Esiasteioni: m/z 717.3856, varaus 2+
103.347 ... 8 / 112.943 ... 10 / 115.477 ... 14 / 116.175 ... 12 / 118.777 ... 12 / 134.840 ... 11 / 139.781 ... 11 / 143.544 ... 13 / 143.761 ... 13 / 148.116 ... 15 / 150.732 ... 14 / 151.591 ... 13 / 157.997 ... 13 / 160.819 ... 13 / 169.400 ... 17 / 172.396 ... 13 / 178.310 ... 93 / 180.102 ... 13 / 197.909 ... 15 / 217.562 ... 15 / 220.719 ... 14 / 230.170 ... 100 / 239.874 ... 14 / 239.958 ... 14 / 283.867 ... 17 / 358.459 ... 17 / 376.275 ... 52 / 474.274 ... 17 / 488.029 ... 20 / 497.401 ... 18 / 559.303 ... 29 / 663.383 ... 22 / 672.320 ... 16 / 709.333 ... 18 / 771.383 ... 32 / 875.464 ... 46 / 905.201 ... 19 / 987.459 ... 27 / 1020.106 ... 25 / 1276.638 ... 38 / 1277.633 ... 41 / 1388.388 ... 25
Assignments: 230.170 (cleaved tag), 376.275 (y1), 559.303 (b3), 663.383 (y4), 771.383 (b5), 875.464 (y6), 987.459 (b7)
Suggested sequence: (+229.16)-SQNPDESAK(+229.16)
Estimated confidence: highly likely
Modified residues: a TMT 6/10/11-plex tag on the N-terminus and a TMT 6/10/11-plex tag on K9; Chemical formula: C54[13C]8H102N14[15N]2O22; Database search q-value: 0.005; Taxon: Mus musculus; Precursor neutral mass: 1432.757 Da; Stretches of unproven order: S1-N3, P4-D5, E6-S7

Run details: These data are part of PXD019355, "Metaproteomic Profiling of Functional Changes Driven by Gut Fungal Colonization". The material is from Mus musculus. Conditions of this sample: material: jejunal tissue. Proteolysis was carried out with trypsin. Recorded with HCD fragmentation (instrument: Orbitrap Fusion Lumos).